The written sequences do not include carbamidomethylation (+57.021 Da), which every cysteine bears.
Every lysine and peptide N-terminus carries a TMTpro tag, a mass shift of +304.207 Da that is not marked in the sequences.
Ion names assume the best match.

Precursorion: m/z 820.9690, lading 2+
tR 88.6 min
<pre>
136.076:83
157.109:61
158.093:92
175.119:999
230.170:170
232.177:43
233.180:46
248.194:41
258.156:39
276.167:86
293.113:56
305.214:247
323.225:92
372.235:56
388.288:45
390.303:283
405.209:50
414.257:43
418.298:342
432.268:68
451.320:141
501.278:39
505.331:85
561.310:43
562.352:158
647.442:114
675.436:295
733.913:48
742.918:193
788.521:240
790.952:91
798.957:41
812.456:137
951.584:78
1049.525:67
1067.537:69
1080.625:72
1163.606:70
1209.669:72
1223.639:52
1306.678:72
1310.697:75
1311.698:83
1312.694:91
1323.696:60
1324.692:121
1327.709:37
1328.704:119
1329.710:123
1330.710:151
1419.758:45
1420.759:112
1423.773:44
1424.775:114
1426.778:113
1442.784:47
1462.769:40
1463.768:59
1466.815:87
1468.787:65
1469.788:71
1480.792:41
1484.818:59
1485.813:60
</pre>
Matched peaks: 136.076: imm Y, 305.214: cleaved tag, 390.303: a(1), 418.298: b(1), 505.331: b(2), 562.352: b(3), 647.442: a(4), 675.436: b(4), 733.913: b(10)(2+), 788.521: b(5), 812.456: parent-NH3(2+), 951.584: b(6), 1080.625: b(7), 1209.669: b(8), 1223.639: y(11), 1466.815: b(10)
ID: ISGLIYEETRGV
Estimated probability: 0.90
Also possible: none close
Mods: only the fixed ones; Molecular formula: C67[13C]7H122N16[15N]2O23; Theoretical neutral mass: 1639.9106 Da; Error: +7.8 ppm; Cleavages seen: 9 of 11; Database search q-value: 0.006; Neutral mass: 1639.923 Da; Termini: one end was not made by the enzyme

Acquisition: The sample derives from Mus musculus. Recorded for this sample: run type: fraction series; material: leukemia cells from xenograft; health: CRLF2-rearranged Ph-like B-cell acute lymphoblastic leukemia; treatment: ruxolitinib in vivo; extract: TiO2 phosphopeptide enrichment; mixed channels: ruxolitinib 0, 3, 7, 28, 56 days in two xenograft models; fraction: 16. The digesting enzyme was trypsin. Mass spectrometer: Q Exactive HF. Fragmentation method: HCD.